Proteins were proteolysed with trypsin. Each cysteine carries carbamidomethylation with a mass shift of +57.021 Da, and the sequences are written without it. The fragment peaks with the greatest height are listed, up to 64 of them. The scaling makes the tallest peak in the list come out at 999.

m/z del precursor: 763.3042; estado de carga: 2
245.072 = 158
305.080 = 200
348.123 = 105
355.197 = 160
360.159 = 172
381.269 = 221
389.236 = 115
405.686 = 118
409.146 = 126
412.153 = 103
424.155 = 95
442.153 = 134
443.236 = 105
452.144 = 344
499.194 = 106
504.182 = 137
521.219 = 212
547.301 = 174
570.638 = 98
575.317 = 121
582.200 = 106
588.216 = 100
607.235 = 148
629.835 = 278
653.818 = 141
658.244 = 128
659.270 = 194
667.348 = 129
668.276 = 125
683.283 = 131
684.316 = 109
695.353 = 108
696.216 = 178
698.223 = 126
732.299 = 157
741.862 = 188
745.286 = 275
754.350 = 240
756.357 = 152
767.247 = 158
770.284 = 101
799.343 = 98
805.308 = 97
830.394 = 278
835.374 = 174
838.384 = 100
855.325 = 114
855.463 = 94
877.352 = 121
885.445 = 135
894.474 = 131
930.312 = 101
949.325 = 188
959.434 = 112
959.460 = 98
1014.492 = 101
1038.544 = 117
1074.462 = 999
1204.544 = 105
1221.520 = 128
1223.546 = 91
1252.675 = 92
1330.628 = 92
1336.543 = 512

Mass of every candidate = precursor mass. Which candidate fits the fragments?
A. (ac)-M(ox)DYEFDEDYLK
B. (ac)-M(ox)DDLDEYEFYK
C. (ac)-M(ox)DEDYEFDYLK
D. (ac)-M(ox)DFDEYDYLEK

D, (ac)-M(ox)DFDEYDYLEK.

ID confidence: 0.99
Peak identities:
- y(3), 389.236
- y(6), 830.394
- y(7), 959.434
- y(8), 1074.462
- y(9), 1221.520
- y(10), 1336.543
- b(2), 305.080
- b(3), 452.144
- b(5), 696.216
- a(3), 424.155
- internal-DYLE, 521.219